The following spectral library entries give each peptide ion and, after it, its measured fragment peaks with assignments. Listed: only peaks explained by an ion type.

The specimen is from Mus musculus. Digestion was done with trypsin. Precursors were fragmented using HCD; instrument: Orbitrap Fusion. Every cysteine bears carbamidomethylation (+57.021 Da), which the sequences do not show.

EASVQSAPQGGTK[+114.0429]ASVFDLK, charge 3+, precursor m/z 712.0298
101.07	8	Imm-Q
102.05	4	a1
120.08	4	Imm-F
129.10	10	y1-H2O
130.09	4	y1-NH3
147.11	13	y1
159.11	23	internal SV-CO
173.09	16	a2
183.08	12	b2-H2O
187.11	8	internal SV
198.09	5	internal QS-H2O
198.12	4	internal PQ-CO
201.09	12	b2
216.10	9	internal QS
226.12	19	internal PQ
228.13	6	internal VQ
260.20	32	y2
269.12	6	internal QSA-H2O
270.11	27	b3-H2O
283.14	5	internal PQG
287.13	6	internal QSA
288.12	13	b3
315.17	8	internal SVQ
369.18	11	b4-H2O
375.22	9	y3
384.19	6	internal QSAP
522.29	12	y4
621.36	6	y5
708.40	18	y6
722.39	12	y13-H2O++
722.88	11	y13-NH3++
731.39	100	y13++
766.90	13	y14++
779.43	17	y7
810.42	6	y15++
865.45	11	y16-H2O++
865.94	17	y16-NH3++
1021.57	9	y8
1122.62	6	y9
1179.64	11	y10
1236.66	34	y11
1347.69	4	y12-NH3
1461.77	22	y13
Posterior probability: 0.99